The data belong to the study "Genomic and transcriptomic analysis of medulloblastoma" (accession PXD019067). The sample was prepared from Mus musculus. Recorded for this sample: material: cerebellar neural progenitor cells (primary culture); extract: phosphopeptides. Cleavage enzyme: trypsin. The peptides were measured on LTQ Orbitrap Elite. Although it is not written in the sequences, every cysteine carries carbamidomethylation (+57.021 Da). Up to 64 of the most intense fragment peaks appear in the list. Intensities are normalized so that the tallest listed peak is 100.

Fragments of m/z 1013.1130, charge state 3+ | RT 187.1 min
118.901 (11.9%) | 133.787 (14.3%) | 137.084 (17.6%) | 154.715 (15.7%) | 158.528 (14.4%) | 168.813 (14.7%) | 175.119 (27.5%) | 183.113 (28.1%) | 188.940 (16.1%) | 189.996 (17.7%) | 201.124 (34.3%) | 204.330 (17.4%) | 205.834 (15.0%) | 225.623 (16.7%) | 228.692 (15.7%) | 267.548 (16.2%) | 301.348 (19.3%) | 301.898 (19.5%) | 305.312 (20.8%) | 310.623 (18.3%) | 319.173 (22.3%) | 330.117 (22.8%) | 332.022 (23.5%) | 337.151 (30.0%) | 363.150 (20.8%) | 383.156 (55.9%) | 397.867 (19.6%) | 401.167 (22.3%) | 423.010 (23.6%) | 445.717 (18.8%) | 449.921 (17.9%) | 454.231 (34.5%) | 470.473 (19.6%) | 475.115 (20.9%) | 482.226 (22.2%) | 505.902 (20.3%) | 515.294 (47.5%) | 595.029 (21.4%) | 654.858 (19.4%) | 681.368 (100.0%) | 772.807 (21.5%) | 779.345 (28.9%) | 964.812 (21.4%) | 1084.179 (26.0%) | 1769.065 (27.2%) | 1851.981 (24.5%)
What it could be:
  EVGDVIALSDIS(ph)PSGAADHSQEPS(ph)PVGSR - unlikely, 30%
  EVGDVIALSDISPSGAADHS(ph)QEPS(ph)PVGSR - unlikely, 15%
  EVGDVIALS(ph)DISPSGAADHSQEPS(ph)PVGSR - unlikely, 10%
  EVGDVIALSDISPS(ph)GAADHSQEPS(ph)PVGSR - unlikely, 5%
Measured neutral mass: 3036.317 Da
Fragment assignments for the leading candidate:
y1	175.12
y3	319.17
y5	515.29
y7	779.35
b4	401.17
y7-H3PO4	681.37
b4-H2O	383.16
b5-H2O	482.23
a2	201.12